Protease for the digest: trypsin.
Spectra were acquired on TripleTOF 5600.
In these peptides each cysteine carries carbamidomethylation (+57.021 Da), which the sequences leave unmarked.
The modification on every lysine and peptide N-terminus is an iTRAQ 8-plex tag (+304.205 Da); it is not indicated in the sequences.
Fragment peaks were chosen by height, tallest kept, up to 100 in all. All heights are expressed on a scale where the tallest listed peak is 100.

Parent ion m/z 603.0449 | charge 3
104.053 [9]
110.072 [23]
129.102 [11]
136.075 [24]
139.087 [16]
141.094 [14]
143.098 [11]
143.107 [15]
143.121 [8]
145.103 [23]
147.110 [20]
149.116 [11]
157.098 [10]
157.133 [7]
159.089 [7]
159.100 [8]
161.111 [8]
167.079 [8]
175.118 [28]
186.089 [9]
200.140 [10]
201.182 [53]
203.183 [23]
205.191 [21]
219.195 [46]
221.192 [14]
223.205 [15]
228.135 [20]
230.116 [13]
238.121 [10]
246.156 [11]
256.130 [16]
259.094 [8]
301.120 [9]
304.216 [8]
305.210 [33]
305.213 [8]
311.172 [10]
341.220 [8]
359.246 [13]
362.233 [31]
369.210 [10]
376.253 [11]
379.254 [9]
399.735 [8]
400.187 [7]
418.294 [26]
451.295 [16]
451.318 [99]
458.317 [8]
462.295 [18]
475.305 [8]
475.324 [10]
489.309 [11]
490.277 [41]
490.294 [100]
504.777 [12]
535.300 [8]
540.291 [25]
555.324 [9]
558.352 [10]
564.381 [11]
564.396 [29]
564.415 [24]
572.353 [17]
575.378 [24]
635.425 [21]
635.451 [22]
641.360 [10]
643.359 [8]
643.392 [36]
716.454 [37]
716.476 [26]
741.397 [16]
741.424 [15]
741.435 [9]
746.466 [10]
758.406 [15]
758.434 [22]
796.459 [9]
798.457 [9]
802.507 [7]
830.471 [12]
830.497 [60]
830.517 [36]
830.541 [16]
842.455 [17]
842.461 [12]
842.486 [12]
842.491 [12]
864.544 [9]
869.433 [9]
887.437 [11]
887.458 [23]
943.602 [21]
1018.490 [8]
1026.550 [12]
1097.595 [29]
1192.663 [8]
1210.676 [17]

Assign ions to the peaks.
451.32 is y1 +K | 564.40 is y2 +L | 635.45 is y3 +A | 864.54 is y5 +TQ | 489.31 is y6++ +L | 362.23 is b1 +G | 490.29 is b2 +Q | 716.45 is b4 +IL | 830.50 is b5 +N | 943.60 is b6 +L | 746.47 is y4-NH3 | 462.30 is a2 | 575.38 is a3 | 802.51 is a5 | 341.22 is internal-ILN | 305.21 is intact tag

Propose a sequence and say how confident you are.
GQILNLTQALK (secure, 99%)

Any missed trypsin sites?
No, none.

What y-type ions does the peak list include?
y1, y2, y3, y5 and y6.

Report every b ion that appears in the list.
b1, b2, b4, b5 and b6.

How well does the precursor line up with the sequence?
The theoretical m/z is 603.0469, which gives an error of -3.3 ppm.